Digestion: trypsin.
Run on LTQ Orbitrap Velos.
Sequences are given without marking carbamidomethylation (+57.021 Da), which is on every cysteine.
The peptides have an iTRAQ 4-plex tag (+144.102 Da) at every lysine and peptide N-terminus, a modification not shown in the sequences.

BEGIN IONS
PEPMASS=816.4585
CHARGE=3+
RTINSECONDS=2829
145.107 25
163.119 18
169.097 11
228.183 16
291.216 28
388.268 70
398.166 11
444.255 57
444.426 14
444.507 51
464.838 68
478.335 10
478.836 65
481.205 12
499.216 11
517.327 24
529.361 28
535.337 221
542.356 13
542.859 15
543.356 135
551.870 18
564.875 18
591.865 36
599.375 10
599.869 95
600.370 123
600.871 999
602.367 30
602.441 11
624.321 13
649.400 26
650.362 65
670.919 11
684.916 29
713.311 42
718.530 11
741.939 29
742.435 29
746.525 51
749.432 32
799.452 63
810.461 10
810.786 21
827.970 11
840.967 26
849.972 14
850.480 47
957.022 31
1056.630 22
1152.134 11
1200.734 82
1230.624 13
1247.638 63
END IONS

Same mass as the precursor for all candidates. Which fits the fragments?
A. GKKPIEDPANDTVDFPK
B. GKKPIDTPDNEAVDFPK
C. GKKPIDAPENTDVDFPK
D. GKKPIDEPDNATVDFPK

Candidate A.

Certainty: firm, 99%
Fragment assignments:
internal-PA 169.10
y1 291.22
y2 388.27
internal-DPAN 398.17
b5 2+ 478.84
internal-PANDT 499.22
y3-H2O 517.33
y3 535.34
b6 2+ 543.36
b7-H2O 2+ 591.87
b7 2+ 600.87
y10 2+ 624.32
b8 2+ 649.40
y4 650.36
b9 2+ 684.92
a3 718.53
b10 2+ 741.94
b10 2+ isotope 742.44
b3 746.53
y5 749.43
b11 2+ 799.45
precursor-H2O 3+ 810.46
precursor-NH3 3+ 810.79
b12-H2O 2+ 840.97
b12 2+ 849.97
y6 850.48
b14 2+ 957.02
b7 1200.73
y10-NH3 1230.62
y10 1247.64